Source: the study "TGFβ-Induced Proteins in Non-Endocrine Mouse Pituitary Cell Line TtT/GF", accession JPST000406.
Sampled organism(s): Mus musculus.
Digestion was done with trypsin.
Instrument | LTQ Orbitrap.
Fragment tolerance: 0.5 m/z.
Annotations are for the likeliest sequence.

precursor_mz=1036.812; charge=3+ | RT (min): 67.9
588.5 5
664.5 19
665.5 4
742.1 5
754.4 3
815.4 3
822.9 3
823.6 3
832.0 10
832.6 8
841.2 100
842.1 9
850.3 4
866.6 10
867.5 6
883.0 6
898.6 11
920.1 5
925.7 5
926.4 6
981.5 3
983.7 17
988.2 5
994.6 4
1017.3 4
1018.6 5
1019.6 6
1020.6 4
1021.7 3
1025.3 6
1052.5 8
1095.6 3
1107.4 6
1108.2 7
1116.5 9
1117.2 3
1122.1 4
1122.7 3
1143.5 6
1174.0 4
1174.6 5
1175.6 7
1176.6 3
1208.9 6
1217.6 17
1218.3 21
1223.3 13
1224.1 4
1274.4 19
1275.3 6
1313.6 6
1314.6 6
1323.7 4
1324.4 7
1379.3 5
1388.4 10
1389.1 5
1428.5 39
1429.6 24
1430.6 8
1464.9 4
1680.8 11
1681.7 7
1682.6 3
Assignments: 841.2 y15^2+, 1428.5 b12, 1429.6 b12 M+1, 664.5 y5, 1274.4 y23^2+, 1217.6 y22^2+, 983.7 y18^2+, 1223.3 b22^2+, 898.6 y16^2+, 1680.8 y15, 866.6 y7, 832.0 y15-H2O^2+, 1388.4 y25^2+, 1116.5 y20^2+, 1052.5 y19^2+, 1681.7 y15 M+1, 1175.6 y10, 1143.5 b9, 867.5 y7 M+1, 1313.6 b11, 742.1 y13^2+, 665.5 y5 M+1, 1174.0 y21^2+, 1323.7 y24^2+, 1122.1 b20^2+, 1176.6 y10 M+1, 981.5 y8
First choice: FWEVISDEHGIDPTGSYHGDSDLQLER(+6) (very high, 99%)
Mods: a heavy SILAC label on R27
Chemical formula: C130[13C]6H196N36O48
Calculated mass: 3107.4204 Da
Explained intensity: 65%
Cleavages seen: 15 of 26
Observed mass: 3107.414 Da
Residues whose order the peaks leave open: F1-W2, G10-I11, P13-T14, G15-Y17, H18-G19, S21-D22, L23-R27